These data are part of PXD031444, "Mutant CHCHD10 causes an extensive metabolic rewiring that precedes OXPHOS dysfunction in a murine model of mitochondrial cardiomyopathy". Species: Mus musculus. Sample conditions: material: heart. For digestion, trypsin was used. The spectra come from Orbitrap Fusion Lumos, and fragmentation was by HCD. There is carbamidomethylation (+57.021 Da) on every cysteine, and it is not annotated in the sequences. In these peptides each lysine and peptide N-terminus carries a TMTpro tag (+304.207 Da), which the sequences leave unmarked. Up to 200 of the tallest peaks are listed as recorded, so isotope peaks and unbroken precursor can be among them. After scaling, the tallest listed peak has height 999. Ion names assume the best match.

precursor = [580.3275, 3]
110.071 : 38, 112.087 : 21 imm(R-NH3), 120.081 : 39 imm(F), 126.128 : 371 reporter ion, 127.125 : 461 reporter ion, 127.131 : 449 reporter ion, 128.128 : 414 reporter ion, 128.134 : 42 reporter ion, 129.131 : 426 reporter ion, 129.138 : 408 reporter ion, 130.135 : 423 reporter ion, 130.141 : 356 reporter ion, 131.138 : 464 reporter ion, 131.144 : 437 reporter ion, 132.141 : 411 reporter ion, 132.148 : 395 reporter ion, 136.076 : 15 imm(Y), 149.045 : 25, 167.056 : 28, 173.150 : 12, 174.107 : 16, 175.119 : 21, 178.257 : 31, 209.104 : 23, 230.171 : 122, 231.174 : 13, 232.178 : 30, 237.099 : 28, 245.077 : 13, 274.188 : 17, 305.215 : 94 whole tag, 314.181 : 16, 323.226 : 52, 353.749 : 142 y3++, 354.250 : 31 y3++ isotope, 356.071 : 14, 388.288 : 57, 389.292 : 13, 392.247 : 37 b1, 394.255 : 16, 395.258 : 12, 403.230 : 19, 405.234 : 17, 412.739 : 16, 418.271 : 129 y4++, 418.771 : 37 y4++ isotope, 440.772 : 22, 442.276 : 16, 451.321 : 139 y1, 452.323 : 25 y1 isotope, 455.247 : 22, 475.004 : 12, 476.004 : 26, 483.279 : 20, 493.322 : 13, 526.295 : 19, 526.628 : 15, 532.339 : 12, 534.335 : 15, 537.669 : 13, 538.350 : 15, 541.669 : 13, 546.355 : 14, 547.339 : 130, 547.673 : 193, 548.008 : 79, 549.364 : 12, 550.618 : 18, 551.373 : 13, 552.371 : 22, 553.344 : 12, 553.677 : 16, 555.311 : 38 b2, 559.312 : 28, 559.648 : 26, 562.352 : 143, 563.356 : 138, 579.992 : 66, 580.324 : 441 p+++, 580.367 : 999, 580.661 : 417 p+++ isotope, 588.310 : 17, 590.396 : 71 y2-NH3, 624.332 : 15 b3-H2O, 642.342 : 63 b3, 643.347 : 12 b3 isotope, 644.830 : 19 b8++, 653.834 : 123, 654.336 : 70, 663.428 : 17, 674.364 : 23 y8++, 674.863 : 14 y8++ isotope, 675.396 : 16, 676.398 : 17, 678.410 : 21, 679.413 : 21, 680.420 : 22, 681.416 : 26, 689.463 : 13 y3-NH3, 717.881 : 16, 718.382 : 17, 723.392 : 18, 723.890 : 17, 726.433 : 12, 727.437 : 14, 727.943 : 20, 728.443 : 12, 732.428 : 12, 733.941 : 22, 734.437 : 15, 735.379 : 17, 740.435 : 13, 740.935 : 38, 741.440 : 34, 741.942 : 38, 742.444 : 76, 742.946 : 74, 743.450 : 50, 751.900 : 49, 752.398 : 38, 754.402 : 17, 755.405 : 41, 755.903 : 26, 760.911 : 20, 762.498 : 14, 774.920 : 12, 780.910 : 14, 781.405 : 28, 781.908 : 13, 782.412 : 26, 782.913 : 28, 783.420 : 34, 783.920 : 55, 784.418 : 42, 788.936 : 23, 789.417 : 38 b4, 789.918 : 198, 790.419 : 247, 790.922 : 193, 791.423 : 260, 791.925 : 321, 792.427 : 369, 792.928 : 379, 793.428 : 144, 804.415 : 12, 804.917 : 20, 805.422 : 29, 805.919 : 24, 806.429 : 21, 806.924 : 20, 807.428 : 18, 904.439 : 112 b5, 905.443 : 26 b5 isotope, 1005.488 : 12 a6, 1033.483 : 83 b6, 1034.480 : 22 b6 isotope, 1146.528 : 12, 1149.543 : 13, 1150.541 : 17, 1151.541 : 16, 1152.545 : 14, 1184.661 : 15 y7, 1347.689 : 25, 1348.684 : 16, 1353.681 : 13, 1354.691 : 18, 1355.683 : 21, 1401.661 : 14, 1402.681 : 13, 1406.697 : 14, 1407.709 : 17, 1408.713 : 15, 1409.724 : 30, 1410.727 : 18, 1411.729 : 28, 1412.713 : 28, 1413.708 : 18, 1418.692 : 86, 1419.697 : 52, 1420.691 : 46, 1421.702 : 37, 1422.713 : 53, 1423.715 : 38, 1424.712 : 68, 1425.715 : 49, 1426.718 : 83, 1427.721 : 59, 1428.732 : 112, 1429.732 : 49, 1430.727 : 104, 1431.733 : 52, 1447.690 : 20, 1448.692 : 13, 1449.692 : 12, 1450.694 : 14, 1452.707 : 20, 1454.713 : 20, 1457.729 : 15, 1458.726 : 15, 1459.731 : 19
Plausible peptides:
- SYSFDEVRK (0.99)
Modified residues: only the fixed ones; Formula: C66[13C]14H125N15[15N]4O23; Monoisotopic mass: 1737.9547 Da; Mass error: +3.4 ppm; Matched intensity: 48%; Protein: Nicotinamide phosphoribosyltransferase (Nampt, Q99KQ4); Location: 470-478; Organism: Mus musculus